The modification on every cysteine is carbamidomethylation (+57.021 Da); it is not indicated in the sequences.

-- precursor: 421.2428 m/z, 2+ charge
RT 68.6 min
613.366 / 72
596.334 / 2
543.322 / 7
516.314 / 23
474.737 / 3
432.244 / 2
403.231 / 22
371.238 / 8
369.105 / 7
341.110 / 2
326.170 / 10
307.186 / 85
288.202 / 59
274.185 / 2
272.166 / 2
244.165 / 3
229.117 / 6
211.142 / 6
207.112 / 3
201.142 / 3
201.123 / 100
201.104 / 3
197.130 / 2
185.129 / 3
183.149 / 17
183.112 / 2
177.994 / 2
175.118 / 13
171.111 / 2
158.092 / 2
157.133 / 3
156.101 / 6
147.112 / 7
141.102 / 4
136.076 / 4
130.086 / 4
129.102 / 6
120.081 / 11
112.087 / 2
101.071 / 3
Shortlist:
- DIPLDLR, 0.95
Mass error: +0.6 ppm | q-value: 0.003 | Neutral mass: 840.471 Da
Matched peaks: 175.118 y(1) +R | 288.202 y(2) +L | 403.231 y(3) +D | 516.314 y(4) +L | 613.366 y(5) +P | 307.186 y(5) 2+ | 229.117 b(2) +DI | 326.170 b(3) +P | 158.092 y(1)-NH3 | 596.334 y(5)-NH3 | 201.123 a(2) | 183.149 internal IP-CO | 211.142 internal IP | 112.087 immonium R-NH3

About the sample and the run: Material from Marchantia polymorpha was analysed. Sample details: run type: fraction series; material: thallus with rhizoids; pooled conditions: Tak-1, Tak-2, Mpfer-1, Mpmri-1; extract: strong cation exchange fractionation; fraction: SCX fraction 5. The protease here was trypsin. The spectra come from Q Exactive Plus, and fragmentation was by HCD.